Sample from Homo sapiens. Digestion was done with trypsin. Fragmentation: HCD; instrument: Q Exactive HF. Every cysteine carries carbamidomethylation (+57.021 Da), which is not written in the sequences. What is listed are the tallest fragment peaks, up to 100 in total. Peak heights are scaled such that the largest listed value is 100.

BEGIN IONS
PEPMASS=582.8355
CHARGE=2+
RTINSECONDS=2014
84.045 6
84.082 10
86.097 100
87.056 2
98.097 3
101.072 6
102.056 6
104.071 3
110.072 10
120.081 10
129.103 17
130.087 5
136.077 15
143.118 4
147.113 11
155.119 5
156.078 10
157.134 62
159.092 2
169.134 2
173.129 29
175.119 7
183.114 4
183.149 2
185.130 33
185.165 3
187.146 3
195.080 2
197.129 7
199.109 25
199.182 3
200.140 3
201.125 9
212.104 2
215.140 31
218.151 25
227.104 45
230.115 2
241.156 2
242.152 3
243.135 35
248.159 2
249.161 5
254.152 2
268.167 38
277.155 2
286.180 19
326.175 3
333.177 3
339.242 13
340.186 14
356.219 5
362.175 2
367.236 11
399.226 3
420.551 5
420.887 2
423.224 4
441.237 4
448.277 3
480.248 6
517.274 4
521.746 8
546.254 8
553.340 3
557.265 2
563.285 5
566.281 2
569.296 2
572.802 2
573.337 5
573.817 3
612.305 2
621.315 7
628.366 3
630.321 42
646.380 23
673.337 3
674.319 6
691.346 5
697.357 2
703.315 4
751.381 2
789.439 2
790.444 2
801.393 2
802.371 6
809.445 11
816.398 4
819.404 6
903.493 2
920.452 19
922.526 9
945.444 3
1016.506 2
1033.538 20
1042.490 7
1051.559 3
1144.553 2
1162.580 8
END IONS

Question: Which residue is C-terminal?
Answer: The residue is lysine (K).

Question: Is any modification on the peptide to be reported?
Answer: No, none.

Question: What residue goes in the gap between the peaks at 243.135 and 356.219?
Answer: The interval measures 113.084 and matches leucine or isoleucine (L/I), residue mass 113.084.

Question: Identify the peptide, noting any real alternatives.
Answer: IEIYPTSLTK
How sure: firm

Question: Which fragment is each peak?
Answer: 84.05 imm E-18, 84.08 imm K-17, 86.10 imm L/I, 102.06 imm E, 129.10 y1-18, 130.09 y1-17, 136.08 imm Y, 147.11 y1, 215.14 a2, 243.14 b2, 248.16 y2, 356.22 b3, 399.23 int(PTSL), 448.28 y4, 573.82 prec-18(2+), 628.37 y6-18, 646.38 y6, 809.45 y7, 922.53 y8, 1051.56 y9